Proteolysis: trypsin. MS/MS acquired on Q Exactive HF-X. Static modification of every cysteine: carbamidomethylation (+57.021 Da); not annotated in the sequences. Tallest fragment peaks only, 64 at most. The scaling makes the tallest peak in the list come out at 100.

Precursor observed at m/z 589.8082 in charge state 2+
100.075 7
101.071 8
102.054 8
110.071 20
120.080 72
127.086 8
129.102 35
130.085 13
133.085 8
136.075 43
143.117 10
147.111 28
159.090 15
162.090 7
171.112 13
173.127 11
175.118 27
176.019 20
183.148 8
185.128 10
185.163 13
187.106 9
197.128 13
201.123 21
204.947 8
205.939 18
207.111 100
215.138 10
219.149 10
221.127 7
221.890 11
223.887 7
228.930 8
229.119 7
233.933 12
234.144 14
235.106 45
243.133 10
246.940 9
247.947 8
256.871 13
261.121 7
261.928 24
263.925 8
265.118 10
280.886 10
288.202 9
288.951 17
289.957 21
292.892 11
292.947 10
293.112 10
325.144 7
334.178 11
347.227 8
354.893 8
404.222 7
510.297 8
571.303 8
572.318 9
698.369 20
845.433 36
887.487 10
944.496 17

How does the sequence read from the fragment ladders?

The precursor at m/z 589.8082, charge 2+, has a neutral mass of 1177.602 Da.

Here is the y series, read from the C-terminus and starting from water plus a proton (19.018):
y1 147.111: +128.093 = K
y2 234.144: +87.033 = S
y3 347.227: +113.083 = L/I
y4 510.297: +163.070 = Y
y6 698.369: +188.072 = a mass that would fit G + M, or S + T
y7 845.433: +147.064 = F
y8 944.496: +99.063 = V
Last y -> MH+ (whole peptide): 234.11 = a mass that would fit A + Y, or F + S, or H + P

b ladder, starting at 1.007 for a proton, read from the N-terminus:
b2 235.106: +234.099 = a mass that would fit A + Y, or F + S, or H + P
b3 334.178: +99.072 = V

Partial sequence: (234.099 Da)VF(188.072 Da)YLSK. Leu and Ile weigh the same, so both are written L.

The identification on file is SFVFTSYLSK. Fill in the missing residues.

234.099 Da is SF, whose residues add up to 234.100.
188.072 Da is TS, whose residues add up to 188.080.
Peptide mass: 1177.602 Da (calculated).

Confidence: confident, 99%
What each peak is:
120.080 → immonium F
129.102 → y1-H2O+
130.085 → y1-NH3+
136.075 → immonium Y
147.111 → y1+
173.127 → internal-LS-CO
201.123 → internal-LS
207.111 → a2+
234.144 → y2+
235.106 → b2+
334.178 → b3+
347.227 → y3+
510.297 → y4+
698.369 → y6+
845.433 → y7+
944.496 → y8+